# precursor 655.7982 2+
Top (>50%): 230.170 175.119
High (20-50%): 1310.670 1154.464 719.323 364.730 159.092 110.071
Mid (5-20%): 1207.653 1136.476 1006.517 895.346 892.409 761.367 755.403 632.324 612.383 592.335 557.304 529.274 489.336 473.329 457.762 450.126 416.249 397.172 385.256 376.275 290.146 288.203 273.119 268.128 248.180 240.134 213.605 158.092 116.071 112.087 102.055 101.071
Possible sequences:
#1 (tmt)-WSEEMEDR (99%)
Elemental formula: C52[13C]4H84N13[15N]O20S
Calculated monoisotopic mass: 1309.5812 Da
Intensity explained: 45%
Bonds covered: 6 of 7
From protein: Ribonuclease inhibitor (RNH1, P13489)
Organism: Homo sapiens
Cleavage: one end was not made by the enzyme
Residues whose order the peaks leave open: S2-E3
Peak labels:
mz,ion
102.055,E immonium
112.087,R-NH3 immonium
158.092,y1-NH3
159.092,W immonium
175.119,y1
230.170,whole tag
273.119,y2-NH3
290.146,y2
416.249,b1
632.324,b3
761.367,b4
892.409,b5
895.346,y7
1136.476,b7

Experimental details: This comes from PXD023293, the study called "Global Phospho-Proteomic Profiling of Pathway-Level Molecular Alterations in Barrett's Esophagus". Sample source (organism): Homo sapiens. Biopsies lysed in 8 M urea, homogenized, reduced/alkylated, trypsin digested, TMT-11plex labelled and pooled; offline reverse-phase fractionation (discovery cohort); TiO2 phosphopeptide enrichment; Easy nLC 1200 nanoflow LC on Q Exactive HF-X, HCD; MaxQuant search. Recorded for this sample: material: esophageal biopsy; multiplexed: Barrett's esophagus, paired adjacent normal and non-Barrett's control biopsies. Peptides were generated by digestion with trypsin. The spectra were recorded on Q Exactive HF-X. Fragments with a clear isotope pattern were recalculated as singly charged ions.